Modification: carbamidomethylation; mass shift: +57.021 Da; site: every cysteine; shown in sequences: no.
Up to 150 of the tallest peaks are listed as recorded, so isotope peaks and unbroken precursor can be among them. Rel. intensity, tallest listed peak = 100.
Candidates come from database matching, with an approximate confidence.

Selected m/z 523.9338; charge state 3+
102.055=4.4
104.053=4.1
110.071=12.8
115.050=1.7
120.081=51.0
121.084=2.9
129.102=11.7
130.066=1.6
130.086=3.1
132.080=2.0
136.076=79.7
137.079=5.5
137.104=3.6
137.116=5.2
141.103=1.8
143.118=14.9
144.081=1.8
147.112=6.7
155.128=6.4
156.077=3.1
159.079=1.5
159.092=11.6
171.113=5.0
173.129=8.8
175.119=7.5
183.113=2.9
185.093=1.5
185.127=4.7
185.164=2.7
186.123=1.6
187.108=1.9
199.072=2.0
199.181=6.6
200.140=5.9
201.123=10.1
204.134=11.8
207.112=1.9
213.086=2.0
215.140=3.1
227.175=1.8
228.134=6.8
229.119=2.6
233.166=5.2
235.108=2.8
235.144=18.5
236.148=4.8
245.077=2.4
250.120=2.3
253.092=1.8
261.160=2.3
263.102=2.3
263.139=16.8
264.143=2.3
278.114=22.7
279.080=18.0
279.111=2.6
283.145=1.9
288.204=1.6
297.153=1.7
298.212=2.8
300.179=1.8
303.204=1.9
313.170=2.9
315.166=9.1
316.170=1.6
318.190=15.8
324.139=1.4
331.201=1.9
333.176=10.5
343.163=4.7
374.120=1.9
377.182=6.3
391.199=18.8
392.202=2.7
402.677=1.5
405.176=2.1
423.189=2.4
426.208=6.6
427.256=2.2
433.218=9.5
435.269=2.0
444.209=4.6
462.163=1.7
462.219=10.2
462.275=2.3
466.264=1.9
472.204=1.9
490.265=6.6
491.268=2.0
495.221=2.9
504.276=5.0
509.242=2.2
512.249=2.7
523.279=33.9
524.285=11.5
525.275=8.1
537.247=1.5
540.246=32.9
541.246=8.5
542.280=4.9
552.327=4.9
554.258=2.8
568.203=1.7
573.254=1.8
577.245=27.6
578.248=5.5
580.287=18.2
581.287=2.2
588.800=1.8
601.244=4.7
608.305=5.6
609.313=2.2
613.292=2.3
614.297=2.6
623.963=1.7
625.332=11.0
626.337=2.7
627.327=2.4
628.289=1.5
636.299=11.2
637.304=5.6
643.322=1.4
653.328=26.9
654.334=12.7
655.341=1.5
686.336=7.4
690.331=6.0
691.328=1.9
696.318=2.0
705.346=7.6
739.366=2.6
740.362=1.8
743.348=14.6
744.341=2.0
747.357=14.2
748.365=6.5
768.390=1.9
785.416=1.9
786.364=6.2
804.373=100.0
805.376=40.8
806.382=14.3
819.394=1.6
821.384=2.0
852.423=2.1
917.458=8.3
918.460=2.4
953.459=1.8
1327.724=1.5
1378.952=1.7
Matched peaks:
147.112	y1 +K
204.134	y2 +G
333.176	y3 +E
462.219	y4 +E
577.245	y5 +D
690.331	y6 +L
747.357	y7 +G
804.373	y8 +G
917.458	y9 +I
263.139	b2 +YV
540.246	b4 +YN
653.328	b5 +I
129.102	y1-18
130.086	y1-17
186.123	y2-18
187.108	y2-17
315.166	y3-18
444.209	y4-18
786.364	y8-18
636.299	b5-17
235.144	a2
512.249	a4
625.332	a5
115.050	int. GG
143.118	int. IG-28
171.113	int. IG
199.181	int. II-28
200.140	int. NI-28
201.123	int. LD-28
227.175	int. II
228.134	int. NI
229.119	int. LD
245.077	int. DE
250.120	int. YN-28
278.114	int. YN
343.163	int. GGLD
374.120	int. DEE
377.182	int. VYN
391.199	int. YNI
490.265	int. VYNI
102.055	imm E
136.076	imm Y
137.079	imm Y M+1
236.148	a2 M+1
264.143	b2 M+1
316.170	y3-18 M+1
392.202	int. YNI M+1
491.268	int. VYNI M+1
541.246	b4 M+1
578.248	y5 M+1
626.337	a5 M+1
637.304	b5-17 M+1
654.334	b5 M+1
655.341	b5 M+2
691.328	y6 M+1
748.365	y7 M+1
805.376	y8 M+1
806.382	y8 M+2
918.460	y9 M+1
Likeliest peptide: YVYNIIGGLDEEGK, 99%
Modified residues: none; Elemental formula: C71H108N16O24; Error: +4.7 ppm; Share of listed intensity explained: 61%; Backbone bonds with an ion: 11 of 13; Species: Homo sapiens; Precursor neutral mass: 1568.780 Da

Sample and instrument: Organism of origin: Homo sapiens. Experimental condition: material: FFPE prostate tissue; extract: whole cell protein extract; method: super-SILAC spike-in, SAX fractionation, Q Exactive. Peptide fragmentation: HCD.